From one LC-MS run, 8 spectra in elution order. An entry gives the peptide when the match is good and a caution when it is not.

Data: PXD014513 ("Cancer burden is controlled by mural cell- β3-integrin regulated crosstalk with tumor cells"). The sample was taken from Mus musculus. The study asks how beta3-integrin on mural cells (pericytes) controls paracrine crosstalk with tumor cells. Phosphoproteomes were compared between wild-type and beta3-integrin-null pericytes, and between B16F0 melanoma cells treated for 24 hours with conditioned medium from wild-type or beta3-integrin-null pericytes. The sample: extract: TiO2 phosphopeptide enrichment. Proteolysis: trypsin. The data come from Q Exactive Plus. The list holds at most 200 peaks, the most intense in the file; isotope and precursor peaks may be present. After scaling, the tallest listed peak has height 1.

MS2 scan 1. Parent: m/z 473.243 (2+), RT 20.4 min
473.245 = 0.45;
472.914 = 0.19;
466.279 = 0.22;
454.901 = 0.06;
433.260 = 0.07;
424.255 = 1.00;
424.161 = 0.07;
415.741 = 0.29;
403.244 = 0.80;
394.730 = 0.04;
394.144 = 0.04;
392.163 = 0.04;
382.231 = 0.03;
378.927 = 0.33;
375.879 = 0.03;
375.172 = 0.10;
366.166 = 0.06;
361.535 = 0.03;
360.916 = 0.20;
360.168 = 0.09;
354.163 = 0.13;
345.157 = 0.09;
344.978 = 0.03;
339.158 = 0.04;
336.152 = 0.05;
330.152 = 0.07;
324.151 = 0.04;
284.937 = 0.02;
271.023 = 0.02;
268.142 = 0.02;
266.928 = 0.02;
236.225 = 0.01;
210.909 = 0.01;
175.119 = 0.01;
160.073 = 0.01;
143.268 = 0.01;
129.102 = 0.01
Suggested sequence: no confident match

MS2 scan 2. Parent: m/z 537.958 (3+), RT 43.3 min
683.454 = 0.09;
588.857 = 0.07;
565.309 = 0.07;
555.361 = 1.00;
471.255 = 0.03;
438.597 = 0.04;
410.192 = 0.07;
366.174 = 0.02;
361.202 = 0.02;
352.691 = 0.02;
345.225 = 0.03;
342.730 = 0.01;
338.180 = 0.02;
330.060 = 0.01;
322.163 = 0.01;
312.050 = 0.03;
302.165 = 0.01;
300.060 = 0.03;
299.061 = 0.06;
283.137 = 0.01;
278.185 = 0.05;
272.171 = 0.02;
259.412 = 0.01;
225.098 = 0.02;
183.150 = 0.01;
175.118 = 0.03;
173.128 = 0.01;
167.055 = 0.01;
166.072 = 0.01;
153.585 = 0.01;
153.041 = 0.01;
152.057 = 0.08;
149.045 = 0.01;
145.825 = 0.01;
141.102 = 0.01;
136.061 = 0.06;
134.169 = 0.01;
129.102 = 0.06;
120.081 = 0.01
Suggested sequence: ISHEVS[+79.9663]PVKPIAVR (90%)
Theoretical neutral mass: 1610.8545 Da
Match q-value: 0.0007
Source protein: DISP complex protein LRCH3 (Lrch3, Q8BVU0)
Residues: 414-427
Fragment annotation:
173.128  a2
175.118  y1
225.098  internal SH
278.185  y5 2+
338.180  b3
345.225  y3
366.174  internal HEV
471.255  y12 3+
555.361  y5
588.857  y11-H3PO4 2+
683.454  y6

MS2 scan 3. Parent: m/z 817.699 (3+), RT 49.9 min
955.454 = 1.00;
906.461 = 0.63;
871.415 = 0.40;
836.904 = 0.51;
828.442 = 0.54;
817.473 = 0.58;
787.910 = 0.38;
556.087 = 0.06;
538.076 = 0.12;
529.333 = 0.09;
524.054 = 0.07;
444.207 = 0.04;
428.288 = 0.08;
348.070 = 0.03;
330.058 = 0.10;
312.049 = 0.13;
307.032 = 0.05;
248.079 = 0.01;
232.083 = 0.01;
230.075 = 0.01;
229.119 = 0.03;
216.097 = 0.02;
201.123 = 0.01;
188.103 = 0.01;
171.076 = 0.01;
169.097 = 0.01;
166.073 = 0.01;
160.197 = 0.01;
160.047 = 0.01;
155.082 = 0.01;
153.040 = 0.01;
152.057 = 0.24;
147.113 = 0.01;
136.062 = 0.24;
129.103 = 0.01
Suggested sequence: LDNTPAS[+79.9663]PPRS[+79.9663]PTEPSDTPIAK (80%); or LDNTPAS[+79.9663]PPRSPT[+79.9663]EPSDTPIAK (10%)
Source protein: Transforming acidic coiled-coil-containing protein 2 (Tacc2, Q9JJG0)
Residues: 504-525
Fragment annotation (best match):
129.103  y1-H2O
147.113  y1
169.097  internal PA
188.103  internal NT-CO
201.123  a2
216.097  internal NT
229.119  b2
230.075  internal DN
428.288  y4
444.207  b4
529.333  y5
787.910  y15-H3PO4 2+
828.442  y8
836.904  y15 2+
871.415  y16-H3PO4 2+
955.454  y18-H3PO4 2+

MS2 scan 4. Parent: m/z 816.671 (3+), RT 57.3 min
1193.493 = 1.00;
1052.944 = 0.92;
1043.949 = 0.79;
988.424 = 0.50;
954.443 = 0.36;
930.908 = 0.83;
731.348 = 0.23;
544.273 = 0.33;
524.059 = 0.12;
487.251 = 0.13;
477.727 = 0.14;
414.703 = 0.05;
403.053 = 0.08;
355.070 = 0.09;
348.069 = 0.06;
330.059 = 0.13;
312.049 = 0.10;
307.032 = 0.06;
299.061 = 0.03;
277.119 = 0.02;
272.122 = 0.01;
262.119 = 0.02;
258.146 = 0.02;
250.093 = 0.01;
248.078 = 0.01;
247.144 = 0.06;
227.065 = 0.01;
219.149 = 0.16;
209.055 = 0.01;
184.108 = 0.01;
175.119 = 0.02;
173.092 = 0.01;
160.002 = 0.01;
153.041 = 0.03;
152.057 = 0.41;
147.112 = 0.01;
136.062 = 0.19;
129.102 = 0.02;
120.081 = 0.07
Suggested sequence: unknown

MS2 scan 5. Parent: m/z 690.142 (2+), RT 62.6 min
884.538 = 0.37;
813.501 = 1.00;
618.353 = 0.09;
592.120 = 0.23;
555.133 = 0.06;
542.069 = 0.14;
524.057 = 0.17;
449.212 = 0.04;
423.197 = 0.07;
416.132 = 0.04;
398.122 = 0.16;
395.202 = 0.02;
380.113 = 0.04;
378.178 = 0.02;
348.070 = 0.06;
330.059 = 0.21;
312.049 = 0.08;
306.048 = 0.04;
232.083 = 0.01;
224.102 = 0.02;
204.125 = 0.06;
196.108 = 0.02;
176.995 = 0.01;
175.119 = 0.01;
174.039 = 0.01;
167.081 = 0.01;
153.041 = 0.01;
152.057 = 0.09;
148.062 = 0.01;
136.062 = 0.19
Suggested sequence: unassigned

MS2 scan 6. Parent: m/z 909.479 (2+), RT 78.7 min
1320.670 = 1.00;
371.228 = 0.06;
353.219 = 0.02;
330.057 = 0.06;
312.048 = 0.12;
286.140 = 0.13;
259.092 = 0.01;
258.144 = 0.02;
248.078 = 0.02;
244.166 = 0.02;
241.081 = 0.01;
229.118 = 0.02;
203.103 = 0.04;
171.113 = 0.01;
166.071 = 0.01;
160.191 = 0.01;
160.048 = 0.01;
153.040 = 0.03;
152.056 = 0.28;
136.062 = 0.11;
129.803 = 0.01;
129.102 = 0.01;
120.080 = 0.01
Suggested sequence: LDGLVDTPTGYIESLPK (65%); or something unlisted (35%)
Fragment annotation:
129.102  y1-H2O
171.113  internal GL
229.118  b2
244.166  y2
258.144  a3
286.140  b3
1320.670  y12

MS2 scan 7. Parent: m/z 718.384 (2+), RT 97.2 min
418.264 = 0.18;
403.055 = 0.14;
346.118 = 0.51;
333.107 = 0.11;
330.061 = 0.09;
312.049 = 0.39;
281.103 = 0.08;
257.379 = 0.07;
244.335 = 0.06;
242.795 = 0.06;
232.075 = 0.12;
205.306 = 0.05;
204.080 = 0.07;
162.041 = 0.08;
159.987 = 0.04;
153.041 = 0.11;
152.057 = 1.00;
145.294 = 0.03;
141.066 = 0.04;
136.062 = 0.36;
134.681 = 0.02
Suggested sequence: C[+57.0215]ANLFEALVGTLK (70%); or something unlisted (30%)
Fragment annotation:
204.080  a2
232.075  b2
346.118  b3
418.264  y4

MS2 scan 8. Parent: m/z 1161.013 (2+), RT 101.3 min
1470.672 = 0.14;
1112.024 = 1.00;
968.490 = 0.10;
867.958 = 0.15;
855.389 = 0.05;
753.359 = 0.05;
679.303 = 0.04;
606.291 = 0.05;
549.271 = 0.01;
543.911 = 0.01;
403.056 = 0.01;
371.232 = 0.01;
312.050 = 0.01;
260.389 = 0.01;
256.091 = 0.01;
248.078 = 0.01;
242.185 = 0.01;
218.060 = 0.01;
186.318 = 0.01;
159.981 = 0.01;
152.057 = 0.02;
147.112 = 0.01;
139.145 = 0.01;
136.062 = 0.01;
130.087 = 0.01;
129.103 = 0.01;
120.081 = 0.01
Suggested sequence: not identified